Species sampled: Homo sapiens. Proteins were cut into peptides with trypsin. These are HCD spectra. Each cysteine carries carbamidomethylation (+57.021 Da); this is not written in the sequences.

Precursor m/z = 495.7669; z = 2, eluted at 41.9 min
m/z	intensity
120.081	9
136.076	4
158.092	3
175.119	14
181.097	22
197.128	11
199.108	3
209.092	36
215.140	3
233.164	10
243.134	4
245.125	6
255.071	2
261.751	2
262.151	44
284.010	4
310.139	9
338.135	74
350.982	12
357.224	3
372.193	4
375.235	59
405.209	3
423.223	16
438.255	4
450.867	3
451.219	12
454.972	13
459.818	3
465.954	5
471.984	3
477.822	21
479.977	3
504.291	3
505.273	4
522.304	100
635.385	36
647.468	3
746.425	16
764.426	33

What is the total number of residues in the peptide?
Residue count: 8.

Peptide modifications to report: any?
None to report.

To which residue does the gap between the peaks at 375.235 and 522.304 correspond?
The gap amounts to 147.069; the matching residue is phenylalanine (F) at residue mass 147.068.

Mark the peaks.
175.12 = y1; 262.15 = y2; 375.24 = y3; 522.30 = y4; 635.39 = y5; 764.43 = y6; 158.09 = y1-NH3; 245.13 = y2-NH3; 357.22 = y3-H2O; 504.29 = y4-H2O; 505.27 = y4-NH3; 746.43 = y6-H2O; 209.09 = b2-H2O; 338.14 = b3-H2O; 451.22 = b4-H2O; 199.11 = a2; 215.14 = internal EL-CO; 243.13 = internal EL; 120.08 = imm(F)

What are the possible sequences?
1) EPELFLSR | secure, 99%

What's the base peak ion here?
You are looking at y4 at m/z 522.304, which corresponds to the last 4 residues (FLSR), charge 1+.